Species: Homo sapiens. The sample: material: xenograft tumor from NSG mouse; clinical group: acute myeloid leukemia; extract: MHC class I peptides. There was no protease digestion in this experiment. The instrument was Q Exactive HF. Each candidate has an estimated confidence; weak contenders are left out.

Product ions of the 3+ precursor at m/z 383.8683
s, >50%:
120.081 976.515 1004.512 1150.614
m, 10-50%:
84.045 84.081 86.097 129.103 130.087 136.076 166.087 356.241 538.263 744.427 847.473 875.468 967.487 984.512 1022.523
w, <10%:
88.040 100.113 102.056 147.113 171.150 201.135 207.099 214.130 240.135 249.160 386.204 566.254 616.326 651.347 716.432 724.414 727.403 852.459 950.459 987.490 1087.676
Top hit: KEQKLQNDF (fairly confident, 90%)
Modified residues: none | Chemical formula: C50H80N14O17 | Monoisotopic mass: 1148.5826 Da | Precursor mass error: +0.4 ppm | Explained intensity: 35% | Cleavages seen: 2 of 8 | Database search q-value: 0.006 | Order taken from the database: K1-Q3, K4-D8
Matched peaks: Imm-F = 120.081 | Imm-L/I = 86.097 | Imm-K-NH3 = 84.081 | b8 = 984.512 | y1 = 166.087 | b8-NH3 = 967.487 | Imm-E-H2O = 84.045 | Imm-E = 102.056 | b2-H2O = 240.135 | Imm-D = 88.040 | b7-NH3 = 852.459 | b3 = 386.204